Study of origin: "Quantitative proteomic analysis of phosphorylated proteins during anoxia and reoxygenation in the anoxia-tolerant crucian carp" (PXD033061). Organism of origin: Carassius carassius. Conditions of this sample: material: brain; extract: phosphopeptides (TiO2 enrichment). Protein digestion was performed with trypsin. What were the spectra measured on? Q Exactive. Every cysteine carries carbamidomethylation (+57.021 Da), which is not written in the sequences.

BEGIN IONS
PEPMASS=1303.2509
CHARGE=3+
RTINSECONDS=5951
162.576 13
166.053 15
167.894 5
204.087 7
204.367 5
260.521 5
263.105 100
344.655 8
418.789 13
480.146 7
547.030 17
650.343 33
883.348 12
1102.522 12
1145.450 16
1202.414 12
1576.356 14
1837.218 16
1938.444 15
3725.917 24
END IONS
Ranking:
1. NPHVQQAAQQAAMGAAQGAVQGQQYSAAPTYNYDEPM[Oxidation] (60%)
2. something unlisted (40%)
Neutral mass: 3906.731 Da
Assigned peaks: y1 at 166.053; y2 at 263.105; y9 at 1145.450; b10 at 1102.522; y7-CH4SO at 883.348